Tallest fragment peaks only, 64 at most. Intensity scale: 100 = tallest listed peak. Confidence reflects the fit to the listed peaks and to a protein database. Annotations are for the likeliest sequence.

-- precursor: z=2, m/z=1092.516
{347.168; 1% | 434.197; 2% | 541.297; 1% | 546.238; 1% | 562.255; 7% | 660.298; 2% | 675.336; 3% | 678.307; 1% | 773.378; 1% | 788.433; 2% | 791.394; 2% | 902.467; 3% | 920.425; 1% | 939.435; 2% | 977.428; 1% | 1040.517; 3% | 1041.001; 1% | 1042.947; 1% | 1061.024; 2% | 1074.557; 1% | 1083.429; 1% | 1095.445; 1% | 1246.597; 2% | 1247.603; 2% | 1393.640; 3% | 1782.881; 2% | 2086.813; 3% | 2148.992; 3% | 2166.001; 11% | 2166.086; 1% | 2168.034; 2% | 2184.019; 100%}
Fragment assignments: {"347.168": "y3 +GDR", "434.197": "y4 +S", "562.255": "y5 +Q", "675.336": "y6 +I", "788.433": "y7 +L", "902.467": "y8 +N", "1074.557": "y10 +TA", "1246.597": "y12 +GD", "1393.640": "y13 +M[+15.9949]", "1782.881": "y16 +YLL", "678.307": "b6", "791.394": "b7 +L", "660.298": "b6-H2O", "773.378": "b7-H2O", "920.425": "b8-H2O", "977.428": "b9-H2O", "2184.019": "precursor", "1247.603": "y12 isotope"}
Leading candidate: EGQSYLLM[+15.9949]GDTANLIQSGDR
Certainty: high, 99%
Modifications: oxidation on M8 | Calculated monoisotopic mass: 2183.0165 Da | Bond coverage: 11 of 19 | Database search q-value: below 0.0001 | Stretches of unproven order: E1-S4, Y5-L6, G9-D10, T11-A12, G18-R20

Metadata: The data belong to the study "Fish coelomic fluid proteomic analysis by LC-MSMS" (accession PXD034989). The digest was prepared with trypsin. Acquisition instrument: timsTOF Pro.